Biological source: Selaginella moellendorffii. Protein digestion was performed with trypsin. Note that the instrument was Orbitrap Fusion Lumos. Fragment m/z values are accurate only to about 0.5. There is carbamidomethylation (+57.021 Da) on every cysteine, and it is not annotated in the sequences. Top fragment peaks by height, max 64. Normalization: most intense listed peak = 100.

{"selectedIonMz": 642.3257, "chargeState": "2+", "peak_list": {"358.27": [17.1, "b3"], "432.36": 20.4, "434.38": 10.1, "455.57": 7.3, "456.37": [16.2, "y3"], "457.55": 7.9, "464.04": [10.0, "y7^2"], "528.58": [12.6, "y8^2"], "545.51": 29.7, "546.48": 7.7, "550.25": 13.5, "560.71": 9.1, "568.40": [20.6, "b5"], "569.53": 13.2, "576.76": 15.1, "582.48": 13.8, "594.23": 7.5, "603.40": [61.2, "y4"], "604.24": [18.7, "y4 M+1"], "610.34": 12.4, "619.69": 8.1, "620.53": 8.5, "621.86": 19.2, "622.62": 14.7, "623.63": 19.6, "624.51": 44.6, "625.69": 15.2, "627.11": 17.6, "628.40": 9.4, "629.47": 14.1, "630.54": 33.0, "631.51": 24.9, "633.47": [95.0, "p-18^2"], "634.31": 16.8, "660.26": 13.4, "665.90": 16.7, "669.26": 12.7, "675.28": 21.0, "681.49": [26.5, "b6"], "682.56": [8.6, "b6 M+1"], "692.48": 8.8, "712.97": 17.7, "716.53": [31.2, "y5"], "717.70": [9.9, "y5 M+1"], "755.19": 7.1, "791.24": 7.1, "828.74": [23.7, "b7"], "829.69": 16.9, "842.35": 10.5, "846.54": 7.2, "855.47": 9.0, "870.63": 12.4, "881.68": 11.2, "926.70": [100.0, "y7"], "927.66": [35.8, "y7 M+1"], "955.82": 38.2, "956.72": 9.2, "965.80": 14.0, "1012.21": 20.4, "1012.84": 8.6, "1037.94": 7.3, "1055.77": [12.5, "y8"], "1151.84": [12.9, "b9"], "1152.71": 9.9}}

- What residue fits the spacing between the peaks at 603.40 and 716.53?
  Between the peaks lies a gap of 113.13, matching leucine or isoleucine (L/I), for which the residue mass is 113.08.

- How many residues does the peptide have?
  10 residues.

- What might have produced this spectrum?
  LDEPLLFHWN (near certain, 99%)

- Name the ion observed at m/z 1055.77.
  The peak at m/z 1055.77 belongs to y8, i.e. the last 8 residues (EPLLFHWN), charge 1+.